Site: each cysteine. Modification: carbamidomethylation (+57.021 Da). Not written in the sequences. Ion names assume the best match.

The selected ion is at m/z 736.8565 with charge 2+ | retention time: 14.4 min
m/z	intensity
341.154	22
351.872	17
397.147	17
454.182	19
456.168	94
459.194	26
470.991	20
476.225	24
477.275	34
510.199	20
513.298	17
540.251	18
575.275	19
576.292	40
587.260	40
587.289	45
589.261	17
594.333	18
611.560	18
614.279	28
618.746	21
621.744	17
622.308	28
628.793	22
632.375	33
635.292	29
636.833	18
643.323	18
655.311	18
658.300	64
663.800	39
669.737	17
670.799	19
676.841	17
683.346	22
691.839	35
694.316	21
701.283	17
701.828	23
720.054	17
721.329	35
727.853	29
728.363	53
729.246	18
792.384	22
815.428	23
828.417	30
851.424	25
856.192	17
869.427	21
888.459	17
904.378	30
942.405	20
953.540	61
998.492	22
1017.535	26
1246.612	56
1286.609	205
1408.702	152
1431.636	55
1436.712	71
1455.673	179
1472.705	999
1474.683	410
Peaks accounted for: y8 792.384, y10 1017.535, y12 1246.612, b4 456.168, b13++ 663.800, y10-CH4SO 953.540, b9-NH3++ 454.182, parent-H2O++ 727.853, parent 1472.705
Suggested sequence: PENDPKGEGM[+15.9949]AIAK
Estimated confidence: very low, 30%
Precursor neutral mass: 1471.698 Da

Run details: Organisms in this study: Saccharomyces cerevisiae and Escherichia coli str. K-12 substr. W3110. The proteins were cleaved with trypsin. Acquisition instrument: Bruker Daltonics timsTOF series.